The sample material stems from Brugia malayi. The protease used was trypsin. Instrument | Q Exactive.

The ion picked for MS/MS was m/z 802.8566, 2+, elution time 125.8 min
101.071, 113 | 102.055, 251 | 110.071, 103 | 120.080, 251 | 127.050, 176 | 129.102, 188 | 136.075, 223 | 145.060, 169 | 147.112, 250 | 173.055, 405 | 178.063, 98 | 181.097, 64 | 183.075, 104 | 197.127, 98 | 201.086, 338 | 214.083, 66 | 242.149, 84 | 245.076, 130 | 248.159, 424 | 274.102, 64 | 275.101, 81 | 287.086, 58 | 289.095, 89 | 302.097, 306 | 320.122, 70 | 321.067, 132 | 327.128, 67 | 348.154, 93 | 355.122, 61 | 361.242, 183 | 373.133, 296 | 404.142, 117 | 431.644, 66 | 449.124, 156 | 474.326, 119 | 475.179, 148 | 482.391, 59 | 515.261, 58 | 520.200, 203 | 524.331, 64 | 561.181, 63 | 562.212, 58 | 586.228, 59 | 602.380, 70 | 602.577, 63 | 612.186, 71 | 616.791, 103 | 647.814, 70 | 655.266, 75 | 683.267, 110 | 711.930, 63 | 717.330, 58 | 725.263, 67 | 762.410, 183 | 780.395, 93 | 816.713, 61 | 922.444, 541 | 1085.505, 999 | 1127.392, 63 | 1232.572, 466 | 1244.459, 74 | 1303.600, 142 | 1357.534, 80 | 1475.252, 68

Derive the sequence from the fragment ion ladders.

The 2+ precursor ion, m/z 802.8566, has neutral mass 1603.699 Da.

y series read C-terminus first; origin at water plus a proton (19.018):
y1 147.112: +128.094 = K
y2 248.159: +101.047 = T
y3 361.242: +113.083 = L/I
y4 474.326: +113.084 = L/I
y5 602.380: +128.054 = Q
y6 762.410: +160.030 = C(+57.02)
y7 922.444: +160.034 = C(+57.02)
y8 1085.505: +163.061 = Y
y9 1232.572: +147.067 = F
y10 1303.600: +71.028 = A
What remains between the final y ion and the whole peptide (MH+)? 301.11 = a gap, perhaps D + W

b ladder, starting at 1.007 for a proton, read from the N-terminus:
b2 173.055: +172.048 = a gap, perhaps D + G
b3 302.097: +129.042 = E
b4 373.133: +71.036 = A
b5 520.200: +147.067 = F
b6 683.267: +163.067 = Y
b? 1244.459: +561.192 = unidentified residues
b? 1357.534: +113.075 = L/I
Whole peptide (MH+, less water) minus the last b ion: 229.16 = a gap, perhaps K + T

So far the sequence reads <gap 172.048>EAFYC[+57.0215]C[+57.0215]QLLTK, with masses in place of the unread parts. Leu and Ile weigh the same, so both are written L.

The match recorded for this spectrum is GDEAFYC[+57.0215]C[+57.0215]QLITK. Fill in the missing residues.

GD weighs 172.048, for the gap of 172.048.
The peptide's calculated mass is 1603.701 Da.

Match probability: 99%
Assigned peaks:
m/z 147.112: y1
m/z 248.159: y2
m/z 361.242: y3
m/z 474.326: y4
m/z 602.380: y5
m/z 762.410: y6
m/z 922.444: y7
m/z 1085.505: y8
m/z 1232.572: y9
m/z 616.791: y9^2+
m/z 1303.600: y10
m/z 173.055: b2
m/z 302.097: b3
m/z 373.133: b4
m/z 520.200: b5
m/z 683.267: b6
m/z 1244.459: b10
m/z 1357.534: b11
m/z 129.102: y1-H2O
m/z 355.122: b4-H2O
m/z 145.060: a2
m/z 274.102: a3
m/z 655.266: a6
m/z 183.075: int. EA-H2O
m/z 201.086: int. EA
m/z 242.149: int. QL
m/z 245.076: int. DE
m/z 289.095: int. C[+57.0215]Q
m/z 321.067: int. C[+57.0215]C[+57.0215]
m/z 348.154: int. EAF
m/z 449.124: int. C[+57.0215]C[+57.0215]Q
m/z 515.261: int. C[+57.0215]QLI
m/z 562.212: int. C[+57.0215]C[+57.0215]QL
m/z 612.186: int. YC[+57.0215]C[+57.0215]Q
m/z 101.071: immonium Q
m/z 102.055: immonium E
m/z 120.080: immonium F
m/z 136.075: immonium Y